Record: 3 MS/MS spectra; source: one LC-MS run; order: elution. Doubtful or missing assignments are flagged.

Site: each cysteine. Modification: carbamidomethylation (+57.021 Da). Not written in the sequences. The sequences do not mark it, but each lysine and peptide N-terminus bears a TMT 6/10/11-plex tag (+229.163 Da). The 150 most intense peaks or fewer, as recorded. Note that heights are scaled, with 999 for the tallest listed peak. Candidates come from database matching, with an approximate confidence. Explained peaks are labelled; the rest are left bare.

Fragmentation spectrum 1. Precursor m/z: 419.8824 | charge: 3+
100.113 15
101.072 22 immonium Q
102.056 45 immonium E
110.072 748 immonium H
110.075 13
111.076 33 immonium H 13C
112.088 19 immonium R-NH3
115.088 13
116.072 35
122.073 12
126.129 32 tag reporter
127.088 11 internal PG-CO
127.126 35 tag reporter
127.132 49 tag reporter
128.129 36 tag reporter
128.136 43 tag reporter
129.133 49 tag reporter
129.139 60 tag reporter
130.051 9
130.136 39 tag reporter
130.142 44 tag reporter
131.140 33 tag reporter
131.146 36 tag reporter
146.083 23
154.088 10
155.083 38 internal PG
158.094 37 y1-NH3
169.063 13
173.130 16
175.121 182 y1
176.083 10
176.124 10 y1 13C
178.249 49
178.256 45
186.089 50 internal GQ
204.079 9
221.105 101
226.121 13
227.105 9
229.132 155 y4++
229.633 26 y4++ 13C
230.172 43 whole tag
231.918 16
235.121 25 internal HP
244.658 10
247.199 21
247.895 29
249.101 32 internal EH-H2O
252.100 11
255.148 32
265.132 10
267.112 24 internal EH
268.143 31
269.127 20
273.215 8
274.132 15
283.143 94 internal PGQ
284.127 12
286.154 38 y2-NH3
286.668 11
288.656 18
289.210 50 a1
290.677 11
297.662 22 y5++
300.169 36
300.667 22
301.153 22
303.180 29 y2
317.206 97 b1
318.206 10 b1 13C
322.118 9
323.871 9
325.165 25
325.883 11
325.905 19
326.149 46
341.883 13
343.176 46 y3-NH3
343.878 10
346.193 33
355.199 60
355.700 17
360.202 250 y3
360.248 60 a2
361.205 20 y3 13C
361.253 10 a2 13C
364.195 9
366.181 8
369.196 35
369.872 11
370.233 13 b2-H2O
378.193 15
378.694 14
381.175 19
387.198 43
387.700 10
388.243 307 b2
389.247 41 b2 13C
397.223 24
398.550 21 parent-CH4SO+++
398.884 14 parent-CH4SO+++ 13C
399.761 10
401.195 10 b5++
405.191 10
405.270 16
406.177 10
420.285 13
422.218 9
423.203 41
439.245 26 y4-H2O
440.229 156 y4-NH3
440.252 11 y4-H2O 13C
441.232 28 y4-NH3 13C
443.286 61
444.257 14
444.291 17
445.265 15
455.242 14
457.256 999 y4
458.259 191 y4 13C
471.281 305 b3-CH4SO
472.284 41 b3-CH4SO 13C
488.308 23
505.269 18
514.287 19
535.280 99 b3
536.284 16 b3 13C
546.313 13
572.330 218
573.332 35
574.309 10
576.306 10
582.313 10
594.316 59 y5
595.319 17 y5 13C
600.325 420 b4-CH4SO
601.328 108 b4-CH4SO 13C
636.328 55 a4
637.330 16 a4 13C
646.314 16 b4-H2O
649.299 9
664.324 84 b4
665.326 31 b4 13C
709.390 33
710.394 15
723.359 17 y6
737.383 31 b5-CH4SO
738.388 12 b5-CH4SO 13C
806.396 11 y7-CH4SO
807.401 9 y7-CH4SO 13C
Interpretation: SAM[Oxidation]EHPGQR 0.99
Explained intensity: 76%; Bond coverage: 8 of 8; Source protein: DNA topoisomerase 3 (topB, B8FZ29); Protein positions: 488-496

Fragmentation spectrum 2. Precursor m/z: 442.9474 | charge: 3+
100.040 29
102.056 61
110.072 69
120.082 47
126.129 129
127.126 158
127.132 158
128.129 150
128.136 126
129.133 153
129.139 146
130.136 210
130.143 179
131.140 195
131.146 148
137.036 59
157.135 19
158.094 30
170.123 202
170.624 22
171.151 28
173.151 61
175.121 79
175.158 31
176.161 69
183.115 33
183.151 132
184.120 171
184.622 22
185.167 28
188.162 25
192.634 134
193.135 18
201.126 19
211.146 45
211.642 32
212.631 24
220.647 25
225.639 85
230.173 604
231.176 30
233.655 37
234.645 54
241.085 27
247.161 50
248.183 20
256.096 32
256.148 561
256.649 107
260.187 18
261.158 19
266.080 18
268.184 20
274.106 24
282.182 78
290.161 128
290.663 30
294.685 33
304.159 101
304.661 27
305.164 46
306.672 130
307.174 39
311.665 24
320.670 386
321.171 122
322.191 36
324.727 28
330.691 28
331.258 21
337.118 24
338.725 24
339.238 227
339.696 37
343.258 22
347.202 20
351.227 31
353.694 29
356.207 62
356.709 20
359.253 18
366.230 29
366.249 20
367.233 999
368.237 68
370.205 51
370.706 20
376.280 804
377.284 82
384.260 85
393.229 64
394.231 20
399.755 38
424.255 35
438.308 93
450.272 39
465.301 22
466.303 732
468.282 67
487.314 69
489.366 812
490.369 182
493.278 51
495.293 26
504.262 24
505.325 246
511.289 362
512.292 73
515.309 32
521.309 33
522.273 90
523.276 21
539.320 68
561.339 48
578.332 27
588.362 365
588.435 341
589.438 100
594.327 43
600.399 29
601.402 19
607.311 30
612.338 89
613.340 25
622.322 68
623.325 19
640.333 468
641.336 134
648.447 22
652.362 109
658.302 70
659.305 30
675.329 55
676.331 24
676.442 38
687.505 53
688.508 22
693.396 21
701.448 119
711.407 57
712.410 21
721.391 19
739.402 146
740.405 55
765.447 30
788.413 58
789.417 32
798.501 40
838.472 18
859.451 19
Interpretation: no confident match

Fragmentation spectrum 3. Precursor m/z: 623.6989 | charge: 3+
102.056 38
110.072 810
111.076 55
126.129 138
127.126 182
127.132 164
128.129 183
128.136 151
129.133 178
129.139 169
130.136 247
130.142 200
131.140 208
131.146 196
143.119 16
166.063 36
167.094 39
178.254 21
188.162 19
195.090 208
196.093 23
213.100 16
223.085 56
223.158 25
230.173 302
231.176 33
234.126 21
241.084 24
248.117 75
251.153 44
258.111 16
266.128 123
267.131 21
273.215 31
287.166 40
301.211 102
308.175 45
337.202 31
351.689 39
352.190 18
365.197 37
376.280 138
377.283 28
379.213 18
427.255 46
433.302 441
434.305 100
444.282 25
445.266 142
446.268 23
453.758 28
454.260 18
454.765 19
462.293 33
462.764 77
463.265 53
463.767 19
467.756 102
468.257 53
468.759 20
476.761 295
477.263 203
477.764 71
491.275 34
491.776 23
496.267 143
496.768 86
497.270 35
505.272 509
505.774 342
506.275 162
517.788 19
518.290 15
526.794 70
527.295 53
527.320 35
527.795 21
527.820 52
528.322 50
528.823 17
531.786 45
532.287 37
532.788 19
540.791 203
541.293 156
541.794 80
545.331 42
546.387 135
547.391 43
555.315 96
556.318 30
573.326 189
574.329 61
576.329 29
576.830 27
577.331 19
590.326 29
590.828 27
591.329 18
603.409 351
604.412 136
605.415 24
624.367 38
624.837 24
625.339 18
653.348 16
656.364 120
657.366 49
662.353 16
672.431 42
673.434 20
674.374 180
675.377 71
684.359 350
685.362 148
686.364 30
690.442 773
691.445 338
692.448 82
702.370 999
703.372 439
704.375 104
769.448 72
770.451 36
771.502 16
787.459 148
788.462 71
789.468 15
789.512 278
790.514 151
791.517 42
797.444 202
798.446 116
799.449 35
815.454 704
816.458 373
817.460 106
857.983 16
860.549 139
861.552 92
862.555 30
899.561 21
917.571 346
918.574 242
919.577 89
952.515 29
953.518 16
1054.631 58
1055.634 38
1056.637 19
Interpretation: no reliable match

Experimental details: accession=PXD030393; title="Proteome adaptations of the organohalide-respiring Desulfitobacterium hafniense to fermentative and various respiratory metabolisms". The sample derives from Desulfitobacterium hafniense DCB-2. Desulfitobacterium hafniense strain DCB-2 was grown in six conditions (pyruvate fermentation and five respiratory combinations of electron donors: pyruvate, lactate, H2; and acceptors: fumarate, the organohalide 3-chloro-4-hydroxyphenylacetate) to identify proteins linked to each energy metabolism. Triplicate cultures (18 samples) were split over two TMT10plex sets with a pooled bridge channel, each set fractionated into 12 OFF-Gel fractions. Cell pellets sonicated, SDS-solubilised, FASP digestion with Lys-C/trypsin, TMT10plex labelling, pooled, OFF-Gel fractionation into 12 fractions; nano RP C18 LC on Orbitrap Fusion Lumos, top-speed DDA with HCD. Sample conditions: strain: DCB-2; material: cells; extract: OFF-Gel peptide fraction; fraction: 09. Proteolysis was carried out with trypsin. Fragment spectra were generated by HCD and measured on Orbitrap Fusion Lumos.